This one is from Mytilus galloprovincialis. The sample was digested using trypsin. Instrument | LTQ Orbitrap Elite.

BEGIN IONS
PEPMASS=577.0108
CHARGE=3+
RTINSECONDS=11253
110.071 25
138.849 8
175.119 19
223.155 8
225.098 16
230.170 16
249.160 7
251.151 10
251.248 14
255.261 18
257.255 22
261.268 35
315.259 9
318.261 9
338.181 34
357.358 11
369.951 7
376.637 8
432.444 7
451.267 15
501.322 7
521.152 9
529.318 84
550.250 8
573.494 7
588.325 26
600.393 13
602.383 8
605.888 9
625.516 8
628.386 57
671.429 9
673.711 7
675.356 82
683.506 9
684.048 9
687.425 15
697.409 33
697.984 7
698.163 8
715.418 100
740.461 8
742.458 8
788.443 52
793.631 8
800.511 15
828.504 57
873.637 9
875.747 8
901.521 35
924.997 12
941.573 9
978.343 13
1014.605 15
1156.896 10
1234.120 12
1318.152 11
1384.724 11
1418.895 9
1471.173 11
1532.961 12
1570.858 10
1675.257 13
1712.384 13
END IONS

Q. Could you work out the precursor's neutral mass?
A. The calculation (m/z − 1.00728) × 3 returns 1728.011 Da.

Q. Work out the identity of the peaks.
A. 175.119 = y1, 338.181 = y2, 451.267 = y3, 588.325 = y4, 675.356 = y5, 788.443 = y6, 901.521 = y7, 1014.605 = y8, 529.318 = b3, 628.386 = b4, 715.418 = b5, 828.504 = b6, 941.573 = b7, 697.409 = b5-H2O, 687.425 = b11-H2O 2+, 315.259 = a1, 501.322 = a3, 600.393 = a4, 800.511 = a6, 223.155 = int HL-CO, 225.098 = int SH, 251.151 = int HL, 110.071 = immonium H, 230.170 = intact tag

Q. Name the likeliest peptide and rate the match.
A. [TMT6plex]-IGEVSLLLSHLYR
Reliability: near certain, 99%